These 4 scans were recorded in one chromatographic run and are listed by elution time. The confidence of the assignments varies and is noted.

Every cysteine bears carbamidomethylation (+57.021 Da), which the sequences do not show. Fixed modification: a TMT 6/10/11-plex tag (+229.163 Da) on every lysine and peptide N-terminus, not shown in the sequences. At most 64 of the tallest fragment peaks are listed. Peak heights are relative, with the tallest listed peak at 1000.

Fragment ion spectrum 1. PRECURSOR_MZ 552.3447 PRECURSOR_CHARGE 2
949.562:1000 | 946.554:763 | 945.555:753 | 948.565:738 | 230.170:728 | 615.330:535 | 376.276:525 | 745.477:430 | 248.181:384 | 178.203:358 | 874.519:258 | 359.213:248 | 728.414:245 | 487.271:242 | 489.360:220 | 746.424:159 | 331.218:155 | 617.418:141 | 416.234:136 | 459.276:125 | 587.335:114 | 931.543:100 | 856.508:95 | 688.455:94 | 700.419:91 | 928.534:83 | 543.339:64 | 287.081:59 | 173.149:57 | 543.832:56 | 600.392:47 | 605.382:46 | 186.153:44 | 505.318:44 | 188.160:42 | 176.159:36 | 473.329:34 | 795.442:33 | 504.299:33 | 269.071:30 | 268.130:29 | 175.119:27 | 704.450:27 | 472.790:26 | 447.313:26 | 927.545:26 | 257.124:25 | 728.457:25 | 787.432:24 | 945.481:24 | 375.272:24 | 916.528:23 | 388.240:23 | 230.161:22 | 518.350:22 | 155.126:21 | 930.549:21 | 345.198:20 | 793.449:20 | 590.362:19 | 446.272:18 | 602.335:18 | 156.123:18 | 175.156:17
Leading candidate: no confident match

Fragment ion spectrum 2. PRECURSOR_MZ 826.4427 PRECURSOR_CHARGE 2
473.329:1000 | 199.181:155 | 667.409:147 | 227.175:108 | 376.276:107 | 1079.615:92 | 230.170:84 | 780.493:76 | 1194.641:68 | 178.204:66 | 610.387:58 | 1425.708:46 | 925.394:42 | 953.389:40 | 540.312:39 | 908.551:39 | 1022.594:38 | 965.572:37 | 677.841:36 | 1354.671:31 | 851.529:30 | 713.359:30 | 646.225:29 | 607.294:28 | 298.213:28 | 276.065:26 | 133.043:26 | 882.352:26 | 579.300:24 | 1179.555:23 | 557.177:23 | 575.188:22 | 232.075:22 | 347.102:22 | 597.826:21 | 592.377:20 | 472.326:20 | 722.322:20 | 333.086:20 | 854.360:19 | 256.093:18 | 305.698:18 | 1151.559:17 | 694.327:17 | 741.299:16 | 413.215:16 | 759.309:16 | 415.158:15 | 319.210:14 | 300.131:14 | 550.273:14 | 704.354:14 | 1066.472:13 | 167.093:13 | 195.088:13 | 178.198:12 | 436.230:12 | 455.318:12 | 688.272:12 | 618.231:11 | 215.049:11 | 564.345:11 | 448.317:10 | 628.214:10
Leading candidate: no confident match

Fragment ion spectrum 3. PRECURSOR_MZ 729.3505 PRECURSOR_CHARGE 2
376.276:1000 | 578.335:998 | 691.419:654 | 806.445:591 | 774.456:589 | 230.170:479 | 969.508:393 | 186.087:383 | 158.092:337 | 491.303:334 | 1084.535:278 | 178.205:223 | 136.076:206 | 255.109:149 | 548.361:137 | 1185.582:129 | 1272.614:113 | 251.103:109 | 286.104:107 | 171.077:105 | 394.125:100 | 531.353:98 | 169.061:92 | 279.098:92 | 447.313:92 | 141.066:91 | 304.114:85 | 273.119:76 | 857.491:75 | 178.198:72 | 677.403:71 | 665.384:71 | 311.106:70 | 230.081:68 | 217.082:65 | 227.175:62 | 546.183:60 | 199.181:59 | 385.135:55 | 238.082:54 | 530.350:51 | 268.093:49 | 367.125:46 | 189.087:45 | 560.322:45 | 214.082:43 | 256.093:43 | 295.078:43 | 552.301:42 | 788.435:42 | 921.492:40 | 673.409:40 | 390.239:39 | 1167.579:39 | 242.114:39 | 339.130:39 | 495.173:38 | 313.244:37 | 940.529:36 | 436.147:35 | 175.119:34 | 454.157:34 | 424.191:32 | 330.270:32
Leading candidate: no confident match

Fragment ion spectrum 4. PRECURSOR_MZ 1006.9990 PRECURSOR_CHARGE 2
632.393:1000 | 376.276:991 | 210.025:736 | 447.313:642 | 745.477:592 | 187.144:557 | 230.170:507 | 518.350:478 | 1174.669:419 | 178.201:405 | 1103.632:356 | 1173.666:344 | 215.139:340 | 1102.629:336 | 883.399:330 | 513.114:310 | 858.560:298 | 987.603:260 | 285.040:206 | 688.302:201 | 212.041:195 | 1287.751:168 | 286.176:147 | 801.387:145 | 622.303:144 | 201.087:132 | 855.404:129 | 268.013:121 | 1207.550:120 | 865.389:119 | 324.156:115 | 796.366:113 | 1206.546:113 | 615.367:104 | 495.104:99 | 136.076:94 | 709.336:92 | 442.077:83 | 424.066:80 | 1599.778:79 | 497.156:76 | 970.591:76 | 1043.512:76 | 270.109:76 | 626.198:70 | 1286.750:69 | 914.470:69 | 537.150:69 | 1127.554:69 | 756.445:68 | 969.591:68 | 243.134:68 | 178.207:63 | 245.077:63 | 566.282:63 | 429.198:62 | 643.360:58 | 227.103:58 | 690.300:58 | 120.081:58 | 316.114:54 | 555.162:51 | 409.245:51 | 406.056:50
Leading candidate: no confident match

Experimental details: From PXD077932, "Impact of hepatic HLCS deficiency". Sampled organism(s): Mus musculus. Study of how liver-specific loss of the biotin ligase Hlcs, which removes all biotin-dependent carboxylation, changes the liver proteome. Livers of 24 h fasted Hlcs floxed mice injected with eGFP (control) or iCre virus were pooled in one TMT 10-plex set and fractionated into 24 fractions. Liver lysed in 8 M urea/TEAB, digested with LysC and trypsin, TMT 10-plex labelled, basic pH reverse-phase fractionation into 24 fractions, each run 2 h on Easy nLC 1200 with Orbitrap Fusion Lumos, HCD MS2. Proteins were proteolysed with trypsin. Peptides were fragmented with HCD and the spectra were recorded on Orbitrap Fusion Lumos.